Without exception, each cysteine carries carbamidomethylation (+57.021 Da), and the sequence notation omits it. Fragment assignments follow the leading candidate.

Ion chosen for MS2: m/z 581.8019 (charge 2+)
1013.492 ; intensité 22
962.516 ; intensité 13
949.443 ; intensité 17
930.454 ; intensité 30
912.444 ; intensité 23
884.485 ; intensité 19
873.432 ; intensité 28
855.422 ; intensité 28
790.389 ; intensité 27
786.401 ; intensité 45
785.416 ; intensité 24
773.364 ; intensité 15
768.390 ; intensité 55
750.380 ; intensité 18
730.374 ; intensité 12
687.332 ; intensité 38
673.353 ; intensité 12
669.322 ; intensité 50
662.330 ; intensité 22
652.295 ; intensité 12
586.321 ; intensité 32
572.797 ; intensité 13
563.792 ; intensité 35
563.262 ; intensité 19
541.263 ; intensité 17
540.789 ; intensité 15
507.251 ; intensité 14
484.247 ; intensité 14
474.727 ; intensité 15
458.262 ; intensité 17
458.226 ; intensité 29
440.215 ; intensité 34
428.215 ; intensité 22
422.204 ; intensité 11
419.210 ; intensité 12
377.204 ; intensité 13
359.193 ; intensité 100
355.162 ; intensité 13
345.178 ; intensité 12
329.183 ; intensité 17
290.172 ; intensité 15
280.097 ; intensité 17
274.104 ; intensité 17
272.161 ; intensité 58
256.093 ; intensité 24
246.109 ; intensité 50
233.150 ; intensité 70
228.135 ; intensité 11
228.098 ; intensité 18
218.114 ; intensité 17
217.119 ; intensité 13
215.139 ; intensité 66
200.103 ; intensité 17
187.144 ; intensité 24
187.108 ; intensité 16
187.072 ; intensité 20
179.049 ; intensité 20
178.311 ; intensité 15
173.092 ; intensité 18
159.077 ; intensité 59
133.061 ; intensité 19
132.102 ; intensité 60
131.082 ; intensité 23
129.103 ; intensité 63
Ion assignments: 132.102 y1+ | 233.150 y2+ | 290.172 y3+ | 377.204 y4+ | 962.516 y9+ | 329.183 b3+ | 458.226 b4+ | 687.332 b6+ | 786.401 b7+ | 873.432 b8+ | 930.454 b9+ | 215.139 y2-H2O+ | 272.161 y3-H2O+ | 359.193 y4-H2O+ | 458.262 y5-H2O+ | 586.321 y6-H2O+ | 440.215 b4-H2O+ | 541.263 b5-H2O+ | 669.322 b6-H2O+ | 768.390 b7-H2O+ | 855.422 b8-H2O+ | 428.215 b8-H2O++ | 912.444 b9-H2O+ | 1013.492 b10-H2O+ | 507.251 b10-H2O++ | 173.092 a2+ | 572.797 precursor-H2O++ | 131.082 int. GT-CO | 159.077 int. GT | 187.108 int. VS | 228.098 int. SGT-H2O | 228.135 int. QV | 246.109 int. SGT | 345.178 int. VSGT
ID: EAKETQVSGTL
Confidence: 0.99
Alternatives: none close
Chemical formula: C48H83N13O20 | Calculated mass: 1161.5877 Da | Error: +1.3 ppm | Share of listed intensity explained: 66% | Backbone bonds with an ion: 8 of 10 | Protein match: Nectin-2 (NECTIN2, Q92692) | Organism: Homo sapiens | Precursor neutral mass: 1161.589 Da | Order not shown by the fragments: E1-A2, T5-Q6

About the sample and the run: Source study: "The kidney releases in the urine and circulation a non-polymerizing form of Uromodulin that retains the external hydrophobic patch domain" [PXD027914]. The sample was obtained from Homo sapiens. Immunoprecipitation with anti-THP+EHP antibody; urea denaturation, TCEP reduction, chloroacetamide alkylation, PNGase F deglycosylation, trypsin/LysC or chymotrypsin digestion, C18 cleanup; Orbitrap Fusion Lumos (CID or EThcD) or Exploris 480 with FAIMS. The peptides result from digestion with chymotrypsin. Fragmentation: HCD.